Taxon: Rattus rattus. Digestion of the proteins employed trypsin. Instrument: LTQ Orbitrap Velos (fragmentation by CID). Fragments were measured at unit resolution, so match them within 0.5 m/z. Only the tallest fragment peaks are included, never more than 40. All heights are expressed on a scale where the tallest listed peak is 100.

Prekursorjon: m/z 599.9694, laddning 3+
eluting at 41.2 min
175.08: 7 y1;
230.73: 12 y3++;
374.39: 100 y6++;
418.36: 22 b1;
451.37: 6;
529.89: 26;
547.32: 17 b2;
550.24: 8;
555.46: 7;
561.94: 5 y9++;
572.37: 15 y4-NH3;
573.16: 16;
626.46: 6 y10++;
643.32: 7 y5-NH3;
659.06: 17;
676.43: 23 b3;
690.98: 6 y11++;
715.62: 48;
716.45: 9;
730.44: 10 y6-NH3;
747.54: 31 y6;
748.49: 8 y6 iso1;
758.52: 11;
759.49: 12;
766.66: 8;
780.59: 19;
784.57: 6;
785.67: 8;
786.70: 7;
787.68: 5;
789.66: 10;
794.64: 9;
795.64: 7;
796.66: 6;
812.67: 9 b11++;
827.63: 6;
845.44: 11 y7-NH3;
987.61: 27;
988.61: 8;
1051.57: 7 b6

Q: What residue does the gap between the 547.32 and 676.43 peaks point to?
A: The gap amounts to 129.11; the matching residue is glutamate (E) at residue mass 129.04.

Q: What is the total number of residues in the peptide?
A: Number of residues: 12.

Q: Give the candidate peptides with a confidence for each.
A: (itraq8)-IEEM(ox)LDSAERER
Conf.: 99%

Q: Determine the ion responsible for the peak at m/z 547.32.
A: m/z 547.32 is labelled b2, which refers to the first 2 residues (IE), charge 1+.

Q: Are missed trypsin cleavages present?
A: No cut occurred after R10, so the count is 1.

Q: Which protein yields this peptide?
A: Double-strand break repair protein MRE11 (Mre11, Q9JIM0, Rattus norvegicus), residues 340 to 351.

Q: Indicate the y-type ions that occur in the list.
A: y1, y3, y6, y9, y10 and y11.